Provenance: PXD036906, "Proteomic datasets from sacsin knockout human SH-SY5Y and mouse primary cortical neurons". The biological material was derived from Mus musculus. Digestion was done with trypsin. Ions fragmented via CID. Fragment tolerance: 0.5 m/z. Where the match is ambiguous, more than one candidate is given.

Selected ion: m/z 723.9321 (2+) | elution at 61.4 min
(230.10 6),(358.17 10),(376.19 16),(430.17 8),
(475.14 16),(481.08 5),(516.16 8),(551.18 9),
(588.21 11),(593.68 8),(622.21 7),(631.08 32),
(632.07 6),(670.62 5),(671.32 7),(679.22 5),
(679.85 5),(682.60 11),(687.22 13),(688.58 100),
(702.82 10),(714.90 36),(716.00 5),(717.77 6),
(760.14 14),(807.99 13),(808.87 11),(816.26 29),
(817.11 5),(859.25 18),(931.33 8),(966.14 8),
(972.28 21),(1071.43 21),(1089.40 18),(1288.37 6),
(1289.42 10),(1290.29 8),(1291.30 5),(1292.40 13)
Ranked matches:
* [TMT6plex]-QSADEVIVK[TMT6plex] (confidence 0.99)
PTMs: a TMT 6/10/11-plex tag on the N-terminus and a TMT 6/10/11-plex tag on K9; Chemical formula: C58[13C]8H113N13[15N]2O20; Calculated mass: 1445.8495 Da; Error: +0.1 ppm; Source protein: Ubiquitin carboxyl-terminal hydrolase 19 (Usp19, Q3UJD6); Position in protein: 60-68; Protein's organism: Mus musculus; Precursor neutral mass: 1445.850 Da; Residues whose order the peaks leave open: S2-A3
Annotation: {"358.17": "b1", "376.19": "y1", "475.14": "y2", "516.16": "b3", "588.21": "y3", "631.08": "b4", "632.07": "b4 isotope", "687.22": "y4", "714.90": "precursor-H2O++", "760.14": "b5", "816.26": "y5", "817.11": "y5 isotope", "859.25": "b6", "931.33": "y6", "972.28": "b7", "1071.43": "b8", "1089.40": "y8"}